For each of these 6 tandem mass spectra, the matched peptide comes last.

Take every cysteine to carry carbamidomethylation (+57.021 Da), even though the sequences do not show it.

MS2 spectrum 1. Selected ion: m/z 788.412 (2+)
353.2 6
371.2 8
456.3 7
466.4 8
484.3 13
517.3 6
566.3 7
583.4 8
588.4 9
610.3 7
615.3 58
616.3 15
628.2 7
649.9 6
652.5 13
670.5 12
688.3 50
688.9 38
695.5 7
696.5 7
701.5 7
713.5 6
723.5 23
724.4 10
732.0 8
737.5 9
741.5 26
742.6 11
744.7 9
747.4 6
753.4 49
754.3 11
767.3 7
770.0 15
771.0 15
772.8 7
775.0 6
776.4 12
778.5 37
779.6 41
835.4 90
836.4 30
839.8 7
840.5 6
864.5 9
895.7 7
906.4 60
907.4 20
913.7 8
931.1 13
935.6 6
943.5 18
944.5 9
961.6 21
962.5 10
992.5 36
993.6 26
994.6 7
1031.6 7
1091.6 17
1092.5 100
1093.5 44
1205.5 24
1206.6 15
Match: IGSIIWAGYPGEAGGK
ID confidence: highly likely
Calculated monoisotopic mass: 1574.8093 Da
Explained intensity: 62%
Residues the ladder does not order: G2-I4, P10-K16
Peak annotations:
353.2 6 b4-18
371.2 8 b4
456.3 7 a5
466.4 8 b5-18
484.3 13 b5
517.3 6 ?
566.3 7 ?
583.4 8 ?
588.4 9 ?
610.3 7 ?
615.3 58 y7
616.3 15 y7 13C
628.2 7 ?
649.9 6 ?
652.5 13 b6-18
670.5 12 b6
688.3 50 ?
688.9 38 ?
695.5 7 ?
696.5 7 ?
701.5 7 ?
713.5 6 a7
723.5 23 b7-18
724.4 10 b7-18 13C
732.0 8 y15(2+)
737.5 9 ?
741.5 26 b7
742.6 11 b7 13C
744.7 9 ?
747.4 6 ?
753.4 49 ?
754.3 11 ?
767.3 7 ?
770.0 15 ?
771.0 15 ?
772.8 7 ?
775.0 6 ?
776.4 12 ?
778.5 37 y8
779.6 41 prec-18(2+)
835.4 90 y9
836.4 30 y9 13C
839.8 7 ?
840.5 6 ?
864.5 9 ?
895.7 7 ?
906.4 60 y10
907.4 20 y10 13C
913.7 8 ?
931.1 13 ?
935.6 6 ?
943.5 18 b9-18
944.5 9 b9-18 13C
961.6 21 b9
962.5 10 b9 13C
992.5 36 ?
993.6 26 ?
994.6 7 ?
1031.6 7 ?
1091.6 17 ?
1092.5 100 y11
1093.5 44 y11 13C
1205.5 24 y12
1206.6 15 y12 13C

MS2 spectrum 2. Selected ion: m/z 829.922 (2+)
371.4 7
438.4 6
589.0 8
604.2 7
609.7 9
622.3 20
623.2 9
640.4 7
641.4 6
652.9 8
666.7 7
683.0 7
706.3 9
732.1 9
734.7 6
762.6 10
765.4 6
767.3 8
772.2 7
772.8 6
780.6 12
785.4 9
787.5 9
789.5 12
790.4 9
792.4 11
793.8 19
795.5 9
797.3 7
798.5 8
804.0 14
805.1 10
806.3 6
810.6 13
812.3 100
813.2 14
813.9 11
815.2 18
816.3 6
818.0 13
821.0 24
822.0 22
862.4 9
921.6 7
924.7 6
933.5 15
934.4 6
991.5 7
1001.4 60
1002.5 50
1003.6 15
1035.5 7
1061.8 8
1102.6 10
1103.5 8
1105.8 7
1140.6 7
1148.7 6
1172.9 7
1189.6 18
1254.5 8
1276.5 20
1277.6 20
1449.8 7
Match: VPSVSSTPDSLNGVGSR
ID confidence: almost certain
Calculated monoisotopic mass: 1657.8271 Da
Explained intensity: 22%
Residues the ladder does not order: S3-V4, P8-D9, S10-R17
Peak annotations:
371.4 7 ?
438.4 6 ?
589.0 8 ?
604.2 7 ?
609.7 9 ?
622.3 20 ?
623.2 9 ?
640.4 7 b7-18
641.4 6 ?
652.9 8 ?
666.7 7 ?
683.0 7 ?
706.3 9 ?
732.1 9 y15(2+)
734.7 6 ?
762.6 10 ?
765.4 6 ?
767.3 8 ?
772.2 7 ?
772.8 6 ?
780.6 12 y16(2+)
785.4 9 ?
787.5 9 ?
789.5 12 y8
790.4 9 ?
792.4 11 ?
793.8 19 ?
795.5 9 ?
797.3 7 ?
798.5 8 ?
804.0 14 ?
805.1 10 ?
806.3 6 ?
810.6 13 ?
812.3 100 ?
813.2 14 ?
813.9 11 ?
815.2 18 ?
816.3 6 ?
818.0 13 ?
821.0 24 prec-18(2+)
822.0 22 ?
862.4 9 ?
921.6 7 ?
924.7 6 ?
933.5 15 ?
934.4 6 ?
991.5 7 ?
1001.4 60 y10
1002.5 50 ?
1003.6 15 ?
1035.5 7 ?
1061.8 8 ?
1102.6 10 y11
1103.5 8 y11 13C
1105.8 7 ?
1140.6 7 ?
1148.7 6 ?
1172.9 7 ?
1189.6 18 y12
1254.5 8 ?
1276.5 20 y13
1277.6 20 ?
1449.8 7 ?

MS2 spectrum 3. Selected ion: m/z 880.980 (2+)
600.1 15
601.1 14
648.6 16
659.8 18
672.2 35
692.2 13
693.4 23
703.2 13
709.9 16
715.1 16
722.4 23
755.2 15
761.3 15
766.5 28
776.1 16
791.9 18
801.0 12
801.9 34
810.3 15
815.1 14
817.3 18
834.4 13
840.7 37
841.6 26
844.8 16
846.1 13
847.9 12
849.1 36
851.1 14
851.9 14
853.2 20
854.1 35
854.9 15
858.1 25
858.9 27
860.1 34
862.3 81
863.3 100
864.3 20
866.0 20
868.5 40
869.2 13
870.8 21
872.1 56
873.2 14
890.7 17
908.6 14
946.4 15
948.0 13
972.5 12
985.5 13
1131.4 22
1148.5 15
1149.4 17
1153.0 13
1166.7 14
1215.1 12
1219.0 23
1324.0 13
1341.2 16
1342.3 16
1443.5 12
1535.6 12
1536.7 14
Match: KPSGTAAYLGNAADLLAK
ID confidence: highly likely
Calculated monoisotopic mass: 1759.9468 Da
Explained intensity: 7%
Residues the ladder does not order: K1-A7, L9-G10, N11-K18
Peak annotations:
600.1 15 ?
601.1 14 ?
648.6 16 ?
659.8 18 ?
672.2 35 ?
692.2 13 ?
693.4 23 ?
703.2 13 ?
709.9 16 ?
715.1 16 ?
722.4 23 ?
755.2 15 ?
761.3 15 ?
766.5 28 ?
776.1 16 ?
791.9 18 ?
801.0 12 ?
801.9 34 ?
810.3 15 ?
815.1 14 ?
817.3 18 ?
834.4 13 ?
840.7 37 ?
841.6 26 ?
844.8 16 ?
846.1 13 ?
847.9 12 ?
849.1 36 ?
851.1 14 ?
851.9 14 ?
853.2 20 ?
854.1 35 ?
854.9 15 ?
858.1 25 ?
858.9 27 ?
860.1 34 ?
862.3 81 ?
863.3 100 ?
864.3 20 ?
866.0 20 ?
868.5 40 ?
869.2 13 ?
870.8 21 ?
872.1 56 prec-18(2+)
873.2 14 ?
890.7 17 ?
908.6 14 ?
946.4 15 b10
948.0 13 ?
972.5 12 ?
985.5 13 y10
1131.4 22 ?
1148.5 15 y11
1149.4 17 ?
1153.0 13 ?
1166.7 14 ?
1215.1 12 ?
1219.0 23 ?
1324.0 13 ?
1341.2 16 ?
1342.3 16 ?
1443.5 12 ?
1535.6 12 ?
1536.7 14 ?

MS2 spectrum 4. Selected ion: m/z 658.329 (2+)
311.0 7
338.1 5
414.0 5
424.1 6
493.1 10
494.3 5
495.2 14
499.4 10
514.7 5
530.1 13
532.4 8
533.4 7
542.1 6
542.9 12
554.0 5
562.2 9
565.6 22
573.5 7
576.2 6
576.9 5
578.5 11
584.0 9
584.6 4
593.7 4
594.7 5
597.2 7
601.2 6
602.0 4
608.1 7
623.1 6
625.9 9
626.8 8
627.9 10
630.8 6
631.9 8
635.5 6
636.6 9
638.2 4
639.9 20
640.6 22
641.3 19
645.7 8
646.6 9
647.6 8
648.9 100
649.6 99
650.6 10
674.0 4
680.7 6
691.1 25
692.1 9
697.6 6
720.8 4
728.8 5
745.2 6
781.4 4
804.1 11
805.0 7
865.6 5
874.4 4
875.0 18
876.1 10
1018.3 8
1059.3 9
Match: QQALAIEEEER
ID confidence: almost certain
Calculated monoisotopic mass: 1314.6416 Da
Explained intensity: 35%
Residues the ladder does not order: A3-L4, E8-R11
Peak annotations:
311.0 7 b3-17
338.1 5 ?
414.0 5 ?
424.1 6 b4-17
493.1 10 ?
494.3 5 ?
495.2 14 b5-17 or y8(2+)
499.4 10 ?
514.7 5 ?
530.1 13 y9(2+)
532.4 8 ?
533.4 7 ?
542.1 6 ?
542.9 12 ?
554.0 5 ?
562.2 9 y4
565.6 22 ?
573.5 7 ?
576.2 6 ?
576.9 5 ?
578.5 11 ?
584.0 9 ?
584.6 4 ?
593.7 4 ?
594.7 5 ?
597.2 7 a6
601.2 6 ?
602.0 4 ?
608.1 7 b6-17
623.1 6 ?
625.9 9 ?
626.8 8 ?
627.9 10 ?
630.8 6 ?
631.9 8 ?
635.5 6 ?
636.6 9 ?
638.2 4 ?
639.9 20 ?
640.6 22 ?
641.3 19 ?
645.7 8 ?
646.6 9 ?
647.6 8 ?
648.9 100 prec-18(2+)
649.6 99 ?
650.6 10 ?
674.0 4 y5-17
680.7 6 ?
691.1 25 y5
692.1 9 y5 13C
697.6 6 ?
720.8 4 ?
728.8 5 ?
745.2 6 ?
781.4 4 ?
804.1 11 y6
805.0 7 y6 13C
865.6 5 ?
874.4 4 ?
875.0 18 y7
876.1 10 y7 13C
1018.3 8 ?
1059.3 9 y9

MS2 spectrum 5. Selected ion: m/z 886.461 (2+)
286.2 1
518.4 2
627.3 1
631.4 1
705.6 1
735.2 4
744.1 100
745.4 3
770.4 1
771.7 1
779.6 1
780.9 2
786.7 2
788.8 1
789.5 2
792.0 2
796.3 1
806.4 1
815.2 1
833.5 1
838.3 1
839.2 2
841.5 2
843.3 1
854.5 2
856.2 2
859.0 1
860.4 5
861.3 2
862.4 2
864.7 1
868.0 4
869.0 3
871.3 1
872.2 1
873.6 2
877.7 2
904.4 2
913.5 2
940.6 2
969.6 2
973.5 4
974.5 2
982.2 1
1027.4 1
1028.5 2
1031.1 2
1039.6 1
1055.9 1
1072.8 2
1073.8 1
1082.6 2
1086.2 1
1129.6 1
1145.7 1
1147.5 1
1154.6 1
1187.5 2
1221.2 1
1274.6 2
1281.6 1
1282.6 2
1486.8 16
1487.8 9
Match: WVPDSDVITQIIEEK
ID confidence: almost certain
Calculated monoisotopic mass: 1770.9040 Da
Explained intensity: 60%
Residues the ladder does not order: W1-V2, P3-V7, T9-K15
Peak annotations:
286.2 1 ?
518.4 2 ?
627.3 1 ?
631.4 1 ?
705.6 1 ?
735.2 4 ?
744.1 100 y13(2+)
745.4 3 ?
770.4 1 ?
771.7 1 ?
779.6 1 ?
780.9 2 ?
786.7 2 ?
788.8 1 ?
789.5 2 ?
792.0 2 ?
796.3 1 ?
806.4 1 ?
815.2 1 ?
833.5 1 ?
838.3 1 ?
839.2 2 ?
841.5 2 ?
843.3 1 ?
854.5 2 ?
856.2 2 ?
859.0 1 ?
860.4 5 y7
861.3 2 y7 13C
862.4 2 ?
864.7 1 ?
868.0 4 ?
869.0 3 ?
871.3 1 ?
872.2 1 ?
873.6 2 ?
877.7 2 ?
904.4 2 ?
913.5 2 ?
940.6 2 ?
969.6 2 ?
973.5 4 y8
974.5 2 y8 13C
982.2 1 ?
1027.4 1 ?
1028.5 2 ?
1031.1 2 ?
1039.6 1 ?
1055.9 1 ?
1072.8 2 ?
1073.8 1 ?
1082.6 2 ?
1086.2 1 ?
1129.6 1 ?
1145.7 1 ?
1147.5 1 ?
1154.6 1 ?
1187.5 2 ?
1221.2 1 ?
1274.6 2 ?
1281.6 1 ?
1282.6 2 ?
1486.8 16 y13
1487.8 9 y13 13C

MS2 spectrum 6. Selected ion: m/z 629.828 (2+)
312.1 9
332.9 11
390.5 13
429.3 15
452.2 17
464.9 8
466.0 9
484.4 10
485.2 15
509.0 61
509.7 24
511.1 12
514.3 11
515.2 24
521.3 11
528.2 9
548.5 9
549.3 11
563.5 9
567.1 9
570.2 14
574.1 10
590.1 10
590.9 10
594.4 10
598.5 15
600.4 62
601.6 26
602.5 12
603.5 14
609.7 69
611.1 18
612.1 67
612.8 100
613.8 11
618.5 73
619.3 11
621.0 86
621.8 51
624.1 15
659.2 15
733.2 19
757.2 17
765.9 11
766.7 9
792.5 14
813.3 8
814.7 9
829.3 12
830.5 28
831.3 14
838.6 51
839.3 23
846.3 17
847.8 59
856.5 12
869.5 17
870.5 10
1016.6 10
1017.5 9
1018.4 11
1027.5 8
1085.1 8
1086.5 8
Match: LECQQPLGSVK
ID confidence: highly likely
Calculated monoisotopic mass: 1257.6387 Da
Explained intensity: 21%
Residues the ladder does not order: L1-E2, P6-L7, G8-K11
Peak annotations:
312.1 9 ?
332.9 11 ?
390.5 13 ?
429.3 15 ?
452.2 17 ?
464.9 8 ?
466.0 9 ?
484.4 10 ?
485.2 15 ?
509.0 61 y9(2+)
509.7 24 ?
511.1 12 ?
514.3 11 b4-17
515.2 24 ?
521.3 11 ?
528.2 9 ?
548.5 9 ?
549.3 11 ?
563.5 9 ?
567.1 9 ?
570.2 14 ?
574.1 10 ?
590.1 10 ?
590.9 10 ?
594.4 10 ?
598.5 15 ?
600.4 62 y6
601.6 26 ?
602.5 12 ?
603.5 14 ?
609.7 69 ?
611.1 18 ?
612.1 67 ?
612.8 100 ?
613.8 11 ?
618.5 73 ?
619.3 11 ?
621.0 86 prec-18(2+)
621.8 51 ?
624.1 15 ?
659.2 15 b5
733.2 19 ?
757.2 17 ?
765.9 11 ?
766.7 9 ?
792.5 14 ?
813.3 8 ?
814.7 9 ?
829.3 12 ?
830.5 28 ?
831.3 14 ?
838.6 51 ?
839.3 23 ?
846.3 17 ?
847.8 59 ?
856.5 12 y8
869.5 17 b7
870.5 10 b7 13C
1016.6 10 y9
1017.5 9 ?
1018.4 11 ?
1027.5 8 ?
1085.1 8 ?
1086.5 8 ?

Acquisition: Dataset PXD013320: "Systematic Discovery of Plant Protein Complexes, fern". Organism of origin: Ceratopteris richardii. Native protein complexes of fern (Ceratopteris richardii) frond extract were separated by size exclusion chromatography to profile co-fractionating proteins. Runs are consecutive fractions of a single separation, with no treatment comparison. The protein sample was treated with trypsin for digestion. Instrument | Orbitrap Fusion. Fragments were measured at unit resolution, so match them within 0.5 m/z.